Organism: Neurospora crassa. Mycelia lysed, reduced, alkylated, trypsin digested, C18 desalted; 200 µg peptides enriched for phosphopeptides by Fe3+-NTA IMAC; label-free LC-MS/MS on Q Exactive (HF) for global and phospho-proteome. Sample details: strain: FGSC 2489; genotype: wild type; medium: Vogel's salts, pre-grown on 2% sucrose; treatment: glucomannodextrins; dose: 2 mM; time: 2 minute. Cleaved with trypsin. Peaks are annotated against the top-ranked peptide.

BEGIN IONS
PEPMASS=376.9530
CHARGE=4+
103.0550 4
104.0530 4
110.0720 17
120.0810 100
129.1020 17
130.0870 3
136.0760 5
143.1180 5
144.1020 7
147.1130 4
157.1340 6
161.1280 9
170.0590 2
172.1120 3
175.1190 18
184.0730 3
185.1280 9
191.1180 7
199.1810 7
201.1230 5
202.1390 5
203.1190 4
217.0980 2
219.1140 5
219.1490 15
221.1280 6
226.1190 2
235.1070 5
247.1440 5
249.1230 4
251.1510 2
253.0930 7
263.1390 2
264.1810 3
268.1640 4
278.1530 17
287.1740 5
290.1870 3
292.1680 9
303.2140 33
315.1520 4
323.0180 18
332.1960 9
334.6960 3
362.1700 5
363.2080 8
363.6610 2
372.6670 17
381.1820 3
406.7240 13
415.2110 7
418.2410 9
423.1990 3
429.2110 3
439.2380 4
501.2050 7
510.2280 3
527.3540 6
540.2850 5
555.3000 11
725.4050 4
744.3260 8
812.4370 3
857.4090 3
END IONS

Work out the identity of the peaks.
{"175.1190": "y1 +R", "303.2140": "y2 +K", "418.2410": "y3 +D", "555.3000": "y4 +H", "278.1530": "y4^2", "334.6960": "y5^2 +L", "725.4050": "y6 +G", "363.2080": "y6^2", "812.4370": "y7 +S", "406.7240": "y7^2", "185.1280": "b2 +IA", "332.1960": "b3 +F", "157.1340": "a2", "191.1180": "internal AF-CO", "217.0980": "internal FS-H2O", "219.1140": "internal AF", "219.1490": "internal FV-CO", "235.1070": "internal FS", "247.1440": "internal FV", "251.1510": "internal LH", "253.0930": "internal HD", "362.1700": "internal FVD", "423.1990": "internal GLHD", "110.0720": "H immonium", "120.0810": "F immonium"}

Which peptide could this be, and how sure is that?
IAFVDFSGLHDKR
Confidence: almost certain

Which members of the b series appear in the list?
b2 and b3.

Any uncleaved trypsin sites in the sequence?
1 missed: after K12.

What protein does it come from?
Cleavage and polyadenylation specificity factor subunit 2 (NCU06869, V5IKS7), residues 727 to 739.